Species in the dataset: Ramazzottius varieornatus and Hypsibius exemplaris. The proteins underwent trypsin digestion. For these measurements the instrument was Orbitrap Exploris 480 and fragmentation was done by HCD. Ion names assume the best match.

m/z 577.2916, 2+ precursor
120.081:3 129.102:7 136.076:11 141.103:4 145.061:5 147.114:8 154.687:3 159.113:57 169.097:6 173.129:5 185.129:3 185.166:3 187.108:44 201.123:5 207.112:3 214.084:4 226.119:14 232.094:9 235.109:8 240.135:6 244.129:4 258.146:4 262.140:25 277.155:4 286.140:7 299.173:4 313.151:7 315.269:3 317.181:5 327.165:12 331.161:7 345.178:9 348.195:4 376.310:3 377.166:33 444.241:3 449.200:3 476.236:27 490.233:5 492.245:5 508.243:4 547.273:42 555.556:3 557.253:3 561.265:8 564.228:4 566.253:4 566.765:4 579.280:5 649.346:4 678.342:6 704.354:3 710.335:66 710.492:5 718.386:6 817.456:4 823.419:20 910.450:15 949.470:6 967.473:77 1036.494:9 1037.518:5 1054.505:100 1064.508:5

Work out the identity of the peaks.
129.102 is y1-H2O; 136.076 is imm Y; 145.061 is internal SG; 147.114 is y1; 159.113 is a2; 169.097 is b2-H2O; 173.129 is internal SL-CO; 187.108 is b2; 201.123 is internal SL; 207.112 is internal YA-CO; 214.084 is internal SGS-H2O; 226.119 is b3-H2O; 232.094 is internal SGS; 235.109 is internal YA; 240.135 is internal GSL-H2O; 244.129 is b3; 258.146 is internal GSL; 262.140 is y2; 277.155 is internal LY; 286.140 is internal AVD; 313.151 is b4-H2O; 331.161 is b4; 345.178 is internal SGSL; 348.195 is internal LYA; 377.166 is y3; 444.241 is b5; 449.200 is internal YAVD; 476.236 is y4; 547.273 is y5; 678.342 is b7; 710.335 is y6; 823.419 is y7; 910.450 is y8; 949.470 is y9-H2O; 967.473 is y9; 1036.494 is y10-H2O; 1054.505 is y10

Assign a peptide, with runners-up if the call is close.
VSGSLYAVDDK
P(correct): 0.99